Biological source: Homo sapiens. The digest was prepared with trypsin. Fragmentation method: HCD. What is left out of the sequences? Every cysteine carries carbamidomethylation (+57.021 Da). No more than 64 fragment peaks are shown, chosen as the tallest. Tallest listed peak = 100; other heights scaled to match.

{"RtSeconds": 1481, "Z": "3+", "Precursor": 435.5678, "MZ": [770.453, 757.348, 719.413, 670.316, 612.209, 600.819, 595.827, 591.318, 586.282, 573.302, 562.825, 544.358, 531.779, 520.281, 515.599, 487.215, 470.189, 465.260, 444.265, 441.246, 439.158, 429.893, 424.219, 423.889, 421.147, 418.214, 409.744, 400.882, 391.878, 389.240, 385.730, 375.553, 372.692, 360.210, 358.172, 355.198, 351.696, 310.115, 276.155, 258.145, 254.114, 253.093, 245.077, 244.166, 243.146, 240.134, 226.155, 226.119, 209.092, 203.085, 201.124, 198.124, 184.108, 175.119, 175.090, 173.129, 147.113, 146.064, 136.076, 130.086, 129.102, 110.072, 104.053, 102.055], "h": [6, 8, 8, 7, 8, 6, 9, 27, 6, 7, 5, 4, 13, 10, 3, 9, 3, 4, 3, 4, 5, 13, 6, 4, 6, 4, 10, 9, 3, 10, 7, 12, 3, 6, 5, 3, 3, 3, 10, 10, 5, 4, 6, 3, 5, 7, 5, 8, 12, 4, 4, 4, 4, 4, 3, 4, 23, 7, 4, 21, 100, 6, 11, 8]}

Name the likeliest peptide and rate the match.
NKDEVKAMIEK, probability 99%

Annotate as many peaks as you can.
129.102 is y1-H2O; 591.318 is y5; 147.113 is y1; 130.086 is y1-NH3; 531.779 is y9(2+); 429.893 is p-NH3(3+); 104.053 is imm. M; 276.155 is y2; 409.744 is y7(2+); 258.145 is y2-H2O; 520.281 is y4; 389.240 is y3; 595.827 is y10(2+); 487.215 is b4; 226.119 is b2-NH3; 102.055 is imm. E; 719.413 is y6; 573.302 is y5-H2O; 586.282 is b5; 360.210 is y6(2+); 245.077 is internal DE; 358.172 is b3; 243.146 is b2; 203.085 is internal AM; 465.260 is y8-H2O(2+); 175.090 is internal AM-CO; 444.265 is internal KAMI; 351.696 is y6-NH3(2+); 470.189 is b4-NH3